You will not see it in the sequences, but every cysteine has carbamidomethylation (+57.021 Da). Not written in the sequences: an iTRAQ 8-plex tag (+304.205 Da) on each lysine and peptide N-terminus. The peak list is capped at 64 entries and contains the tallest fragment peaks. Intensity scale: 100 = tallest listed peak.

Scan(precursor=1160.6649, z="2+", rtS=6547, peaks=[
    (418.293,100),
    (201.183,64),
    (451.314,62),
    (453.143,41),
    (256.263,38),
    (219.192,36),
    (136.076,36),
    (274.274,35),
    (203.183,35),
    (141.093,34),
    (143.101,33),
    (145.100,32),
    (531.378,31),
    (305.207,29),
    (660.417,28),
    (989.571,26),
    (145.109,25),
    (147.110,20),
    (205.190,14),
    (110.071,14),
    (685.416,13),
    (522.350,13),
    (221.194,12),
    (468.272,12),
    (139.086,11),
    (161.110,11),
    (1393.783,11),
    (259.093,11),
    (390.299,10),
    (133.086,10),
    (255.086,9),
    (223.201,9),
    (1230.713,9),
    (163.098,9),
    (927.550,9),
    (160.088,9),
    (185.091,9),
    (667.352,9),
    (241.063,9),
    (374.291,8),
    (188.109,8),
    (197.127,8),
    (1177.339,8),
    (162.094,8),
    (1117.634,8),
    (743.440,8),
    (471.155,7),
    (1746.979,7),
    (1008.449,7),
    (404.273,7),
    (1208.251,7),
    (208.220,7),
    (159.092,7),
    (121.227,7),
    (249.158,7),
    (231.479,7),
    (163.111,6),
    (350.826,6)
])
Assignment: LLETIDQLYLEYAK 0.99
Calculated monoisotopic mass: 2319.3187 Da
Intensity explained: 36%
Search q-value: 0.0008
From protein: Alpha-actinin-1 (ACTN1, P12814)
Observed mass: 2319.315 Da
Interpreted peaks: y1 (451.31), y2 (522.35), y3 (685.42), y5 (927.55), b1 (418.29), b2 (531.38), b3 (660.42), b6 (989.57), b7 (1117.63), b8 (1230.71), b9 (1393.78), a1 (390.30), immonium Y (136.08), tag ion (305.21)

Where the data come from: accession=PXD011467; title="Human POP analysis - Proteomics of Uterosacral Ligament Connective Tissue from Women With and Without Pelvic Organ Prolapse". The biological material was derived from Homo sapiens. Conditions of this sample: material: uterosacral ligament connective tissue. The peptides come from proteins digested with trypsin. Recorded on Q Exactive.